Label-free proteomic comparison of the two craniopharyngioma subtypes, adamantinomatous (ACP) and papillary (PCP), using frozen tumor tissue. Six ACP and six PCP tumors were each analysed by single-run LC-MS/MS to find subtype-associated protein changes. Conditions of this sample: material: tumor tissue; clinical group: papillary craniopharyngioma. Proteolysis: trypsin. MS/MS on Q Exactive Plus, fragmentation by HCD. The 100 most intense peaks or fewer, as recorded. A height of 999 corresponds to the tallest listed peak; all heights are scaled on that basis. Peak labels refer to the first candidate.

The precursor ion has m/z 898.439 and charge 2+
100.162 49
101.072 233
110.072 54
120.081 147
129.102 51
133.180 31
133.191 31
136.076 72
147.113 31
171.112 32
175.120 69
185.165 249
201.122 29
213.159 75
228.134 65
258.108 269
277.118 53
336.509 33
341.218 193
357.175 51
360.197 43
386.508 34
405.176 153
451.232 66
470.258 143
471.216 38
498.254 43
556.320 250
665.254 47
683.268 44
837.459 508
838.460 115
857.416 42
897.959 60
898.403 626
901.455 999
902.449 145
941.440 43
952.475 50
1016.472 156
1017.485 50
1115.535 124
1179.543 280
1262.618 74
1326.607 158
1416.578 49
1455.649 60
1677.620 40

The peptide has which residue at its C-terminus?
Arginine, symbol R.

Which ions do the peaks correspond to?
175.120 = y(1)+ +R, 360.197 = y(3)+ +NA, 556.320 = y(5)+ +PV, 901.455 = y(8)+ +PM(ox)T, 451.232 = y(8)++, 1016.472 = y(9)+ +D, 1179.543 = y(10)+ +Y, 1326.607 = y(11)+ +F, 1455.649 = y(12)+ +E, 213.159 = b(2)+ +IV, 341.218 = b(3)+ +Q, 470.258 = b(4)+ +E, 837.459 = y(8)-CH4SO+, 952.475 = y(9)-CH4SO+, 1262.618 = y(11)-CH4SO+, 185.165 = a(2)+, 228.134 = VQ internal, 258.108 = QE internal, 277.118 = EF internal, 357.175 = VQE internal, 405.176 = QEF internal, 101.072 = imm(Q), 120.081 = imm(F), 136.076 = imm(Y), 838.460 = y(8)-CH4SO+ isotope

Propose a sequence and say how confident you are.
1) IVQEFYDPM(ox)TPVNAR, probability 99%

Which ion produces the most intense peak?
That's y(8)+ at m/z 901.455, in other words the last 8 residues (PMTPVNAR), charge 1+.